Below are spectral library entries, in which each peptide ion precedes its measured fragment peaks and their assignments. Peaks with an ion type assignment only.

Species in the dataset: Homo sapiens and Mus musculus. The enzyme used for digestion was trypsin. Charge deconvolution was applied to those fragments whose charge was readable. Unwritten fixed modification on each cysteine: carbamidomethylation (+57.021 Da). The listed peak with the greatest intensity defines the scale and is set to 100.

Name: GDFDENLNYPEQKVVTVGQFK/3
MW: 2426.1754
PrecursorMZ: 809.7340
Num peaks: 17
101.071 12 Imm-Q
102.055 13 Imm-E
120.081 85 Imm-F
129.102 31 y1-18
136.075 33 Imm-Y
147.112 18 y1
320.121 6 b3
479.258 14 y4
679.374 16 y6
761.910 32 y13^2+
778.443 18 y7
932.486 20 y16^2+
997.014 13 y17^2+
1359.758 100 y12
1636.852 47 y14
1749.941 19 y15
2108.046 47 y18
Probability: 99%